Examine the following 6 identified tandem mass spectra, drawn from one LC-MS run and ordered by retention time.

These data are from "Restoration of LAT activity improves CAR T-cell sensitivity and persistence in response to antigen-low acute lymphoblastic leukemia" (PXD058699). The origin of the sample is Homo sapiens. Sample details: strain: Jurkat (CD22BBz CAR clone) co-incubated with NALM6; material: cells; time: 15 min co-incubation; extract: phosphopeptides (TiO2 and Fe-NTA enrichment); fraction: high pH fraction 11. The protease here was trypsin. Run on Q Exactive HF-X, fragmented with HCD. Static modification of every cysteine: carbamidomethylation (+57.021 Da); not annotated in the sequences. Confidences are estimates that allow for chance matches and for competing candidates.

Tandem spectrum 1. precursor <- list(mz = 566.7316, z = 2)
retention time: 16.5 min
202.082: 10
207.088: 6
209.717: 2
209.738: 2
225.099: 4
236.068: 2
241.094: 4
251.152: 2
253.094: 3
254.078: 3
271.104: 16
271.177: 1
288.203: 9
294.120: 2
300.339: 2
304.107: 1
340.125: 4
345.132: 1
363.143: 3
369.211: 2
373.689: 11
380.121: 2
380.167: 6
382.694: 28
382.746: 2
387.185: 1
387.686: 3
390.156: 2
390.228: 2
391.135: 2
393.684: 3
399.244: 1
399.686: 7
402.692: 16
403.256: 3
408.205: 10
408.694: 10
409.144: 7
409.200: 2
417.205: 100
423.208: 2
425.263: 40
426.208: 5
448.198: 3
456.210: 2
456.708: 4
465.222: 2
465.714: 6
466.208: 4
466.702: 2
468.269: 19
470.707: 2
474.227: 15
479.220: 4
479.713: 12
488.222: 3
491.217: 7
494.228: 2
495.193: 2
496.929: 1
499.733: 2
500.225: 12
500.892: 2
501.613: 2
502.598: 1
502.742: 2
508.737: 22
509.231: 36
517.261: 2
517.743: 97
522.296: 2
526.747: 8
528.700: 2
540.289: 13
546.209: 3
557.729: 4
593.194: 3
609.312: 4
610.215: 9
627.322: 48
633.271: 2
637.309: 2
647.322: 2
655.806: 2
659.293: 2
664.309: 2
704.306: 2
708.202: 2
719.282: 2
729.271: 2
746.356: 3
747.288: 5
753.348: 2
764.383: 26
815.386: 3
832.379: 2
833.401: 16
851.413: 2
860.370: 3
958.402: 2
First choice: SNS[+79.9663]HSDHIR
Probability correct: 0.98
Other possibilities: nothing close
Neutral mass: 1131.449 Da
Peak assignments:
ion	m/z
y7-H3PO4 2+	417.205
prec-H3PO4 2+	517.743
y5	627.322
y3	425.263
y6 2+	382.694
y6	764.383
y7-H3PO4	833.401
b3-H3PO4	271.104
y8-H3PO4 2+	474.227
y4	540.289
y6-H2O 2+	373.689
b2	202.082
y2	288.203
internal HS-H2O	207.088
b7-H3PO4	747.288
y5-H2O	609.312
prec-H2O 2+	557.729
internal HS	225.099
internal HSD	340.125
internal DH	253.094
b8-H3PO4	860.370
b5-H3PO4	495.193
b6	708.202
internal HI	251.152
y2-NH3	271.177

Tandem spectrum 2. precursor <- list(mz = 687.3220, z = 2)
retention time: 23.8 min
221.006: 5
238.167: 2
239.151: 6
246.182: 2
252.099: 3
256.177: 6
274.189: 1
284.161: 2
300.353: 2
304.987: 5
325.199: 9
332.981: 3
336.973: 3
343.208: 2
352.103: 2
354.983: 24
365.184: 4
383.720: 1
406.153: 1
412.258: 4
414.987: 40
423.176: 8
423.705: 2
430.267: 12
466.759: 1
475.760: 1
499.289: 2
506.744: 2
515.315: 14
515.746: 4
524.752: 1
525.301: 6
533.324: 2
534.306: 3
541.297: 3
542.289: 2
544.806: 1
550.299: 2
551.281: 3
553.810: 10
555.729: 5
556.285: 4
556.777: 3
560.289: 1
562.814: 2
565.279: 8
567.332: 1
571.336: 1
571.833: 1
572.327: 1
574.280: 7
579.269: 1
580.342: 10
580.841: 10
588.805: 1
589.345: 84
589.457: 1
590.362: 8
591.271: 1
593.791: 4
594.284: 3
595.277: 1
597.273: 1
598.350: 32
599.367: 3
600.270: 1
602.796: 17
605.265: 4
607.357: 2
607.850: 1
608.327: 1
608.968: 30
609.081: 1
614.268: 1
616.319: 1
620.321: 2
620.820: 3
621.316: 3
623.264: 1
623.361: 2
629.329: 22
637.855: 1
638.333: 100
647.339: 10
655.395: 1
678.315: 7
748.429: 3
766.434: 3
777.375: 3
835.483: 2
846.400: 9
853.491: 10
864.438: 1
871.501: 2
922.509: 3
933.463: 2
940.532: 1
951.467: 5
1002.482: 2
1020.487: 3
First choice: VRS[+79.9663]PTRS[+79.9663]PSVK
Probability correct: 0.98
Other possibilities: nothing close
Neutral mass: 1372.629 Da
Peak assignments:
ion	m/z
prec-H3PO4 2+	638.333
y4	430.267
y8-H3PO4	853.491
b3-H3PO4	325.199
b7-H3PO4	846.400
b3	423.176
b10-H3PO4 2+	565.279
prec-H2O 2+	678.315
b2	256.177
b2-NH3	239.151
b9-H2O 2+	555.729
y8	951.467
y4-H2O	412.258
b10-H2O 2+	605.265
b9-H3PO4 2+	515.746
y9-H3PO4	1020.487
b6	777.375
b7-H3PO4 2+	423.705
y5-H3PO4	499.289
y8-H2O	933.463
y2	246.182
b2-H2O	238.167
internal PSV	284.161
b3-NH3	406.153
b10 2+	614.268
y6-H3PO4	655.395
y10-H3PO4 2+	588.805

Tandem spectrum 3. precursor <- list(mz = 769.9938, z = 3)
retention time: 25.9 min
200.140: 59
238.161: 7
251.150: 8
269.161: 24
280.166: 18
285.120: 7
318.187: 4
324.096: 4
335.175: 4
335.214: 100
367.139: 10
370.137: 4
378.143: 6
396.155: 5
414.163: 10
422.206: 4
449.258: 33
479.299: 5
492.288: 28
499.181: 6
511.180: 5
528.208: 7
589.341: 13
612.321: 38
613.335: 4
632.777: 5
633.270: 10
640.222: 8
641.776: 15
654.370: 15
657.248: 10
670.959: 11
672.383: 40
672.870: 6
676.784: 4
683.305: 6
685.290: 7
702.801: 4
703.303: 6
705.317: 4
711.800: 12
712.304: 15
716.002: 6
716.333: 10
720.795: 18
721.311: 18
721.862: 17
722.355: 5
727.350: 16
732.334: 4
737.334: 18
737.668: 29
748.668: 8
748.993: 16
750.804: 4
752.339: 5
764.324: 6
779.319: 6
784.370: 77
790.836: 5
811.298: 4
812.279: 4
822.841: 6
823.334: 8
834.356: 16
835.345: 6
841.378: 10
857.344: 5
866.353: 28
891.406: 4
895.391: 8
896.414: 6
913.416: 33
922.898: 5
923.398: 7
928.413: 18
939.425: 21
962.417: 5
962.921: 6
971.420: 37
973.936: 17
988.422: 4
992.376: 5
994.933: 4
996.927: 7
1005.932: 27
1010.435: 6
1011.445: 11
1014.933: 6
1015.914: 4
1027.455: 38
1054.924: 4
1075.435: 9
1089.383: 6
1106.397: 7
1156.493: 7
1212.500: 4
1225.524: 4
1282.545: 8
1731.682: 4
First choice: AKS[+79.9663]PISSGSGGSHM[+15.9949]SGTSSSSGMK
Probability correct: 0.99
Other possibilities: nothing close
Neutral mass: 2306.960 Da
Peak assignments:
ion	m/z
b2	200.140
y21 2+	971.420
prec-H3PO4 3+ isotope	737.668
y19 2+	866.353
y22-H3PO4 2+	1005.932
b3-H3PO4	269.161
y21-CH4SO 2+	939.425
y10	928.413
prec-H3PO4 3+	737.334
y19-CH4SO 2+	834.356
y11-CH4SO	1011.445
b3	367.139
y9	841.378
y11	1075.435
b9	895.391
y20 2+ isotope	923.398
y21-NH3 2+	962.921
y7	683.305
y18 2+	822.841
y17 2+	779.319
prec-NH3 3+	764.324
internal S[+79.9663]PI	378.143
y18-CH4SO 2+	790.836
b5-H3PO4	479.299
y20 2+	922.898
y21-H2O 2+	962.417
y19-H2O 2+	857.344
y4	422.206
y3	335.175
y19	1731.682
y22 2+	1054.924
y16 2+	750.804
b22 2+	1015.914
y12	1212.500

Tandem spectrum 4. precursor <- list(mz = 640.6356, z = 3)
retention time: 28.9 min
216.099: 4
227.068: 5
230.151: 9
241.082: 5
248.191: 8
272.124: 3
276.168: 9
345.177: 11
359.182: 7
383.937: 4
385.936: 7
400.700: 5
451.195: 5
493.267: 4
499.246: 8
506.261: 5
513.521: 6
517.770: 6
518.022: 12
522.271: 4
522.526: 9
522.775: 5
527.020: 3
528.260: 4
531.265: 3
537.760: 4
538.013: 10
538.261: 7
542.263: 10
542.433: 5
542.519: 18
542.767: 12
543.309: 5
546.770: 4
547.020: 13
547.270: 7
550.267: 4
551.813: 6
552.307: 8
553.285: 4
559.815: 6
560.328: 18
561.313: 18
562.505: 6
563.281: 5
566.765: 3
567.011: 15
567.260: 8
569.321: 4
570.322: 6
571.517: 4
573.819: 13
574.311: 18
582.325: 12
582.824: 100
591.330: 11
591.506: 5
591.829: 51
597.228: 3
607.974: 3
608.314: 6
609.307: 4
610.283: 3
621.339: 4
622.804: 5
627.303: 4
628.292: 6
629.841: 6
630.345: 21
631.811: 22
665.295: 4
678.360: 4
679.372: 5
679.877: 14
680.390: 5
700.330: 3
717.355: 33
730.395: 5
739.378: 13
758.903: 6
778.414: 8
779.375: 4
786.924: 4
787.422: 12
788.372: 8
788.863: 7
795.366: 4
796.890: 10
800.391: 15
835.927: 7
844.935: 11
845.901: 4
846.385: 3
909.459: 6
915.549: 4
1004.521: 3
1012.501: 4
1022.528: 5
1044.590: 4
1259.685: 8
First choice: TKDPTHDVKT[+79.9663]PNTETR
Probability correct: 0.90
Other possibilities: nothing close
Neutral mass: 1918.885 Da
Peak assignments:
ion	m/z
y6	717.355
y7-H3PO4	800.391
y13-H3PO4 2+	739.378
b3	345.177
y14-H3PO4 2+	796.890
y2	276.168
b2	230.151
y13 2+	788.372
y6 2+	359.182
prec-H3PO4 3+ isotope	608.314
y4	506.261
b9	1022.528
y7-H3PO4 2+	400.700
b10-H3PO4 2+	553.285
b7	795.366
y6-NH3	700.330
b9-H2O	1004.521
prec-H3PO4 3+	607.974

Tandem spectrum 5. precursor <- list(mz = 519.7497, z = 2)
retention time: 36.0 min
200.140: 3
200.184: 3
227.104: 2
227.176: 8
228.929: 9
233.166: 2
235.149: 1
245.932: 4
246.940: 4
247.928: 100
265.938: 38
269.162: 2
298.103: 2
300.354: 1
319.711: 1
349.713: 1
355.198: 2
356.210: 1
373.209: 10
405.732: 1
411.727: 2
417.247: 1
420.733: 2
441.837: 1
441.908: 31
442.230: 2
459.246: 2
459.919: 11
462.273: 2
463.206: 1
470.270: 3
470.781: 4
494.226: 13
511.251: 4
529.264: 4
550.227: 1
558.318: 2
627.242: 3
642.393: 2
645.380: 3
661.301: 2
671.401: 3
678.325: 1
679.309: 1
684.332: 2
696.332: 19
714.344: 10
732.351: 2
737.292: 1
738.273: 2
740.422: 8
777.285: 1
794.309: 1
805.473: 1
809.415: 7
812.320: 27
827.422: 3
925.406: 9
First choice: ILGQSS[+79.9663]PEK
Probability correct: 0.90
Other possibilities: ILGQS[+79.9663]SPEK (prob. 0.10)
Neutral mass: 1037.485 Da
Peak assignments, assuming the first:
ion	m/z
y7	812.320
y7-H3PO4	714.344
y3	373.209
y8	925.406
b2	227.176
y5-H3PO4	529.264
y8-H3PO4	827.422
y5	627.242
y4-H3PO4	442.230
y3-H2O	355.198
y6-NH3	738.273
y7-H2O	794.309
y8 2+	463.206
y6-H2O	737.292

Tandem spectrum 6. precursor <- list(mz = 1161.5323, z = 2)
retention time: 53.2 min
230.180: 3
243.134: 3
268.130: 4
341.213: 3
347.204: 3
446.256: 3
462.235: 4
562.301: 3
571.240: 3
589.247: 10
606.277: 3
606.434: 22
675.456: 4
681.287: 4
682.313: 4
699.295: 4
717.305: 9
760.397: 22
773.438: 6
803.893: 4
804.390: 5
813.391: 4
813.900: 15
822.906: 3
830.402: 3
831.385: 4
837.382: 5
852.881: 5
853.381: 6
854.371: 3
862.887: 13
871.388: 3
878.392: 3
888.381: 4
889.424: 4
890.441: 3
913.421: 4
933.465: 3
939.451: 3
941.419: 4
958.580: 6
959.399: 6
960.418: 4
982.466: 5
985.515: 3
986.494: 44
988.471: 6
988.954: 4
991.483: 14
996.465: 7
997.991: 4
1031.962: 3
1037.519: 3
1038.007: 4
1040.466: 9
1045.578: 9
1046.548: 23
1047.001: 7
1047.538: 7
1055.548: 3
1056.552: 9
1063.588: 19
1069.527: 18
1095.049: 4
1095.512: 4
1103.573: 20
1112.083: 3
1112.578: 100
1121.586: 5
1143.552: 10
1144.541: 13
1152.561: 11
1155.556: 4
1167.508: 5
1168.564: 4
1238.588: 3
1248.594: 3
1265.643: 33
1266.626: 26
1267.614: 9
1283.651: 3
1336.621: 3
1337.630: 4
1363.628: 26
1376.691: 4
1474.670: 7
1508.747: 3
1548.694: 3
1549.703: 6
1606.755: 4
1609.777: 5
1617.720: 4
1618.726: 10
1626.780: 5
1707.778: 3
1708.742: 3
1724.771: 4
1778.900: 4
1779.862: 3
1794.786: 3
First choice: LEPSTSTDQPVT[+79.9663]PEPTSQATR
Probability correct: 0.99
Other possibilities: nothing close
Neutral mass: 2321.050 Da
Peak assignments:
ion	m/z
y9	986.494
y12-H3PO4	1265.643
y12	1363.628
y7	760.397
y10-H3PO4	1069.527
y19-H3PO4 2+	991.483
internal PSTSTD	589.247
y19 2+	1040.466
y13-NH3	1474.670
y10	1167.508
y15-H3PO4	1609.777
b11	1155.556
b9-H2O	941.419
y12 2+	682.313
y3	347.204
y14-H3PO4	1508.747
y15	1707.778
b12-H3PO4	1238.588
b2	243.134
y19-NH3 2+	1031.962
y5	562.301
y16	1794.786